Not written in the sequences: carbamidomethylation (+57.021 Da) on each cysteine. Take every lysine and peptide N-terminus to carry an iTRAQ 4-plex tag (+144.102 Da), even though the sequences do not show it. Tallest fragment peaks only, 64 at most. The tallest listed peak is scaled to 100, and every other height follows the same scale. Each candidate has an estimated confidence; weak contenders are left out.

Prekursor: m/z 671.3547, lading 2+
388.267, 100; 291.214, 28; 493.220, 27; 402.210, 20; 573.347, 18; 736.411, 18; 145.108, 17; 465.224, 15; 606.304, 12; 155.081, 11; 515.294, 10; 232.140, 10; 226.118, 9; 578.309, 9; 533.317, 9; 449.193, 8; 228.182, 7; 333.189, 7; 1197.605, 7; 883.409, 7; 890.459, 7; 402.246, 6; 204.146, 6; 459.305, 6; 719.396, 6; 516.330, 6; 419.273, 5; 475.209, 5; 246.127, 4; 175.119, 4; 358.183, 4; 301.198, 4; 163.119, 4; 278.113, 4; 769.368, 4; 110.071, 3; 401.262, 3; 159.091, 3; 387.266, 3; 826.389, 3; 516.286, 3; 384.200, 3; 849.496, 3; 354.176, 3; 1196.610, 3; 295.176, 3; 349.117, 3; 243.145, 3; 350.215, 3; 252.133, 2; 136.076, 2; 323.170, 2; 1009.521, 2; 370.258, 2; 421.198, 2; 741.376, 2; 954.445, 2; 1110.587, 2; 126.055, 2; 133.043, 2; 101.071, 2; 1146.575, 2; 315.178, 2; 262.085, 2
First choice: STCIYGGAPK - 99%
Modifications: only the fixed ones; Error: -4.0 ppm; Intensity explained: 66%; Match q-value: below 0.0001
Assignments:
- 291.21: y1+
- 388.27: y2+
- 459.31: y3+
- 516.33: y4+
- 573.35: y5+
- 736.41: y6+
- 849.50: y7+
- 1009.52: y8+
- 232.14: b1+
- 333.19: b2+
- 493.22: b3+
- 606.30: b4+
- 769.37: b5+
- 826.39: b6+
- 883.41: b7+
- 954.45: b8+
- 370.26: y2-H2O+
- 315.18: b2-H2O+
- 475.21: b3-H2O+
- 204.15: a1+
- 465.22: a3+
- 578.31: a4+
- 741.38: a5+
- 226.12: int GAP
- 262.09: int TC
- 278.11: int YGG
- 133.04: immonium C(cam)
- 136.08: immonium Y
- 145.11: tag ion

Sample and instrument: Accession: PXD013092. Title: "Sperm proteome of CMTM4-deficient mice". Sample origin: Mus musculus. The peptides result from digestion with trypsin. Instrument of acquisition: Q Exactive.